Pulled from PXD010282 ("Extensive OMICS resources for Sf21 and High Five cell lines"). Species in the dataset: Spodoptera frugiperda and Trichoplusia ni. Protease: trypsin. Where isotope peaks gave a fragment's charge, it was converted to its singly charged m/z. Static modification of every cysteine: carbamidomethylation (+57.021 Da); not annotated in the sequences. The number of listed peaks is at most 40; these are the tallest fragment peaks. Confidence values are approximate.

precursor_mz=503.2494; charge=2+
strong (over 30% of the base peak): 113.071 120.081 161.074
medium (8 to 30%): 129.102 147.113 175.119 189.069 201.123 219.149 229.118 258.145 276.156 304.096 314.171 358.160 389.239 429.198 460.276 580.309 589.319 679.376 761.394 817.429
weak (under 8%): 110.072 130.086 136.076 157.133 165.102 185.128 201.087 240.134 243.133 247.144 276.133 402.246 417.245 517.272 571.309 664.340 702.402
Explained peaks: y1-H2O (129.102), y1-NH3 (130.086), y1 (147.113), a2 (161.074), b2 (189.069), y2-H2O (258.145), y2 (276.156), b3 (304.096), int(IEA) (314.171), int(DIE) (358.160), y3 (389.239), int(DIEA) (429.198), y4 (460.276), y5-H2O (571.309), y5 (589.319), y6 (702.402), y7 (817.429)
Peptide matches:
1) GMDIEALEK | near certain, 99%
Explained intensity: 41%
Backbone bonds with an ion: 7 of 8
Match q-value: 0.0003